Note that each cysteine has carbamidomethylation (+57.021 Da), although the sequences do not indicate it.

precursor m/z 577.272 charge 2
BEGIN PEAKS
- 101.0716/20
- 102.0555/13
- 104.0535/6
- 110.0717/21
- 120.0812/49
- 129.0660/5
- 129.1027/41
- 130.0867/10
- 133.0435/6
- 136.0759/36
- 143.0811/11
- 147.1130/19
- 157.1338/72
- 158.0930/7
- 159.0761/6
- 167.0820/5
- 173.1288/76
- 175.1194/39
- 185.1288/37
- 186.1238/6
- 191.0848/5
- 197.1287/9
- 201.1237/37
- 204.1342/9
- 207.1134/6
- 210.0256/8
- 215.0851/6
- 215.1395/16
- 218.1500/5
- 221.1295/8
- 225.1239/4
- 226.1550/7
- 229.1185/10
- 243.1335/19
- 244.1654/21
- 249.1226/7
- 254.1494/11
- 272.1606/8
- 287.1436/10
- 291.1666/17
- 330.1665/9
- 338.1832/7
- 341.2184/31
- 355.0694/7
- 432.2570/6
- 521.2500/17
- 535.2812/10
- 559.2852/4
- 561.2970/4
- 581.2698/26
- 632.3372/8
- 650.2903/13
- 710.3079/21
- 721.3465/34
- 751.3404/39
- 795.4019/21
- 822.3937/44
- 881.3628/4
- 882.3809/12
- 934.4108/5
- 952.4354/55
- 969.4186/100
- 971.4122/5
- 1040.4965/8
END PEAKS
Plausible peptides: {"AISMTESMQR": "99%"}
Formula: C45H80N14O17S2; Calculated mass: 1152.5267 Da; Explained intensity: 35%; Cleavages seen: 6 of 9; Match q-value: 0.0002; Neutral mass: 1152.529 Da
Identified fragments: 969.4186 (y8) | 157.1338 (a2) | 751.3404 (y6) | 175.1194 (y1) | 185.1288 (b2) | 244.1654 (a3) | 101.0716 (immonium Q) | 521.2500 (y4) | 650.2903 (y5) | 102.0555 (immonium E) | 882.3809 (y7) | 254.1494 (b3-H2O) | 272.1606 (b3) | 158.0930 (y1-NH3) | 104.0535 (immonium M)

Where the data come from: Sample: Trypanosoma brucei. Experimental condition: material: cells; time: bloodstream form. The digesting enzyme was trypsin. Note that the instrument was Q Exactive. Fragment peaks have been charge-reduced to 1+ wherever their charge could be determined.